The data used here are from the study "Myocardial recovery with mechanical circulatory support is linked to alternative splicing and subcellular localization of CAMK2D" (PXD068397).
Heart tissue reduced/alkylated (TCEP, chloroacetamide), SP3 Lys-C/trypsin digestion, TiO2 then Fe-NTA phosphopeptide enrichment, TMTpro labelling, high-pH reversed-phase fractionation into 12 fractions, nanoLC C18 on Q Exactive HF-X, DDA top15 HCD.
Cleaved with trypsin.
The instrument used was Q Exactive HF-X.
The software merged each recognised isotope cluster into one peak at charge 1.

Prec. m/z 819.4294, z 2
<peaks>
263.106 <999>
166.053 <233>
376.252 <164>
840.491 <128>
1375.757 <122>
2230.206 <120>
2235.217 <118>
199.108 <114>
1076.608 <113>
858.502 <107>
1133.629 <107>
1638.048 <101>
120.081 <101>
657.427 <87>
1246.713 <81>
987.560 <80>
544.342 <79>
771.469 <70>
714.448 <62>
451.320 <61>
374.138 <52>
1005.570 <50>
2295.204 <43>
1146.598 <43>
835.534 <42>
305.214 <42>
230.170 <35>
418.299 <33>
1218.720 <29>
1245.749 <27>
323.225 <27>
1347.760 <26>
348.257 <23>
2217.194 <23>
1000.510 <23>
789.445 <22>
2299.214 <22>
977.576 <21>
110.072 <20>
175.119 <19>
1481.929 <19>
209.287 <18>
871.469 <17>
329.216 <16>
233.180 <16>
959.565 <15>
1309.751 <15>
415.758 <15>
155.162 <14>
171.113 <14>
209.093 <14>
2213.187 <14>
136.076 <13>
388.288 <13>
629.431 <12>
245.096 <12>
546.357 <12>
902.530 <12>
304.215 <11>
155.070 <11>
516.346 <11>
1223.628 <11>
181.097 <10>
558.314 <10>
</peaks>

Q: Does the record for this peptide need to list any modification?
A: The answer is yes: a TMTpro tag on the N-terminus and oxidation on M14.

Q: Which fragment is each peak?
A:
mz,ion
263.106,y2
166.053,y1
376.252,b1
840.491,b7-H2O
1375.757,b12
199.108,y2-CH4SO
1076.608,b9
858.502,b7
1133.629,b10
120.081,imm F
657.427,b4
1246.713,b11
987.560,b8-H2O
544.342,b3
771.469,b6
714.448,b5
374.138,y3-H2O
1005.570,b8
305.214,whole tag
1218.720,a11
1347.760,a12
348.257,a1
977.576,a8
171.113,int LG
629.431,a4
245.096,y2-H2O
516.346,a3

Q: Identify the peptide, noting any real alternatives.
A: [+304.2071]-APALGGSFAGLEPM[+15.9949]
Estimated confidence: 98%
Other candidates: none

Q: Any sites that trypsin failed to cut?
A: Missed sites: 0.